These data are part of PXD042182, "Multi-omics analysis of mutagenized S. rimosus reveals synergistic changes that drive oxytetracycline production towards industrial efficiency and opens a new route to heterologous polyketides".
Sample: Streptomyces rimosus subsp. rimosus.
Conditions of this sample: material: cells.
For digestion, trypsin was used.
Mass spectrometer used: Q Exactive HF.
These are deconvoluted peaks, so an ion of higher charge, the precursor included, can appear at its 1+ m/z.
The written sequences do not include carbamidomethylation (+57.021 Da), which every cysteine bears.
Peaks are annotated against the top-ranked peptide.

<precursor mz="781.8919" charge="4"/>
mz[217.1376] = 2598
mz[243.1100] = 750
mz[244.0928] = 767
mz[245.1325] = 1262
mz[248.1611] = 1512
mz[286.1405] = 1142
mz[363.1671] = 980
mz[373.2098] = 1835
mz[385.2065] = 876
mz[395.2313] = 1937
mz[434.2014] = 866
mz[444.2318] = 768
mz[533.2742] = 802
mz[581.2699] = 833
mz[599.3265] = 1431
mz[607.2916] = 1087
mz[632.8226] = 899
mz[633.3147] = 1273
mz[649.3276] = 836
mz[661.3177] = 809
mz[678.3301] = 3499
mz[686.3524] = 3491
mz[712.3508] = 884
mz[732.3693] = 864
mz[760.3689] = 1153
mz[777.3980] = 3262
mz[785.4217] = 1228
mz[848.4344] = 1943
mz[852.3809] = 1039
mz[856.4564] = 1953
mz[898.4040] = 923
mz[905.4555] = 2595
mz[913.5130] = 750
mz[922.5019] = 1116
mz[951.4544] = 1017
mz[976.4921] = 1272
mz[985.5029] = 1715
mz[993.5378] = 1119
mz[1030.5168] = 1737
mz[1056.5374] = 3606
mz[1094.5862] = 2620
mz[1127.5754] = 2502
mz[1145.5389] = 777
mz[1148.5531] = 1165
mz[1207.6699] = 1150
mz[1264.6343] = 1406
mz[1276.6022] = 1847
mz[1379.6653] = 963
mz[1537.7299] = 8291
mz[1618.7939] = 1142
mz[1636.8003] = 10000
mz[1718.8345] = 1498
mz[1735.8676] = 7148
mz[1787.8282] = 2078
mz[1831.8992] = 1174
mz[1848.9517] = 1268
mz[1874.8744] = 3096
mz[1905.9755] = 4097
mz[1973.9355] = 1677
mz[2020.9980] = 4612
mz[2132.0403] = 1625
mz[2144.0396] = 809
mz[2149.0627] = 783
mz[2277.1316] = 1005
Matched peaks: 217.1376 a2, 244.0928 QD internal, 245.1325 b2, 248.1611 y2, 286.1405 DGL internal, 363.1671 AQY internal, 385.2065 DGLV internal, 395.2313 y3, 434.2014 AQYA internal, 444.2318 b4, 599.3265 y5, 607.2916 b5, 632.8226 y12 2+, 678.3301 b6, 686.3524 y6, 760.3689 b7-NH3, 777.3980 b7, 785.4217 y7, 848.4344 b8, 856.4564 y8, 905.4555 b9, 976.4921 b10, 985.5029 y9, 1056.5374 y10, 1127.5754 y11, 1264.6343 y12, 1276.6022 b13, 1379.6653 y13, 1537.7299 y15, 1618.7939 y16-H2O, 1636.8003 y16, 1718.8345 y17-NH3, 1735.8676 y17, 1848.9517 y18, 1905.9755 y19, 2020.9980 y20, 2132.0403 y21-NH3, 2149.0627 y21, 2277.1316 y23
Match: MIAQYAVAGAQDGLVVGTDHAAEAVSGFFTK
P(correct): 99%
PTMs: none
Intensity explained: 74%
Bonds covered: 25 of 30
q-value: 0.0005
Measured neutral mass: 3123.538 Da